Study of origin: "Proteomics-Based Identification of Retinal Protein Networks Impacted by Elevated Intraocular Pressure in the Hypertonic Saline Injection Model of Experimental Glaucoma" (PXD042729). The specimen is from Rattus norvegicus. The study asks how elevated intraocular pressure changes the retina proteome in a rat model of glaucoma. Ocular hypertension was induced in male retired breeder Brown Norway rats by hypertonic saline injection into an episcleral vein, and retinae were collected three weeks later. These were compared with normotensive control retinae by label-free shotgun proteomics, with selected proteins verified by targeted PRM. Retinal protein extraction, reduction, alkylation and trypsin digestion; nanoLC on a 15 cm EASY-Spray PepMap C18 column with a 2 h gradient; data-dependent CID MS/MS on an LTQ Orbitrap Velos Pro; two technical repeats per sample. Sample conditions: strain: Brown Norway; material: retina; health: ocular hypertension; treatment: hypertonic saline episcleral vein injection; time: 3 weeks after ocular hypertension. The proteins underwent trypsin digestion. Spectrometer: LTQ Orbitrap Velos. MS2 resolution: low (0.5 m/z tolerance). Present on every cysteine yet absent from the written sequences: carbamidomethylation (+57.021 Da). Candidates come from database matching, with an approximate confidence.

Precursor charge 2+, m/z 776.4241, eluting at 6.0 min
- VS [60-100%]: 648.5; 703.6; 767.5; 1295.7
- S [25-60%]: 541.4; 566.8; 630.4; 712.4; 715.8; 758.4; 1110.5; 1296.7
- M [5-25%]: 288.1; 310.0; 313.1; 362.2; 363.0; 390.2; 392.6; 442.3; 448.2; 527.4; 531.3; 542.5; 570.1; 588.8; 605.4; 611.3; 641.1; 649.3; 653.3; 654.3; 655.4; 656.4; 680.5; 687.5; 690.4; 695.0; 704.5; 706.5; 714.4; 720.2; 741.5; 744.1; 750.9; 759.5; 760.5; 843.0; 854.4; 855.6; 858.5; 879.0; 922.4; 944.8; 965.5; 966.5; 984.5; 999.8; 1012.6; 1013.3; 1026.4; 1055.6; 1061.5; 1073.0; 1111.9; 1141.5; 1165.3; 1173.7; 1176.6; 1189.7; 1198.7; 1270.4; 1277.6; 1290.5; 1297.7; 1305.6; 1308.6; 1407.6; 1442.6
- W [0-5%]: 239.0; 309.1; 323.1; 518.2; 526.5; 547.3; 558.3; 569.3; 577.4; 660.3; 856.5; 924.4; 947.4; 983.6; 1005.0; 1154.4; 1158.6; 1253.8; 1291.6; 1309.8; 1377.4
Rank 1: KQPSKEPSEVPTPK
P(correct): 98%
Formula: C68H114N18O23
Calculated mass: 1550.8304 Da
Explained intensity: 40%
Bond coverage: 7 of 13
Protein match: High mobility group protein HMG-I/HMG-Y (Hmga1, A0A8I5ZXW2)
Protein positions: 31-44
Organism: Rattus norvegicus
Stretches of unproven order: S4-K5, P7-V10, P11-T12, P13-K14
Annotated peaks: y4 (442.3) | y5 or a5 (541.4) | b5 (569.3) | y12²⁺ (648.5) | y6-NH3 (653.3) | b6-H2O (680.5) | b13²⁺ or y13-H2O²⁺ (703.6) | y13²⁺ (712.4) | prec-H2O²⁺ (767.5) | y8 (854.4) | y9-H2O (965.5) | y9-NH3 (966.5) | b10 (1110.5) | b11-H2O (1189.7) | y11 (1198.7) | y12-H2O (1277.6) | y12 (1295.7) | y12 iso1 (1296.7) | b12 (1308.6) | b12 iso1 (1309.8)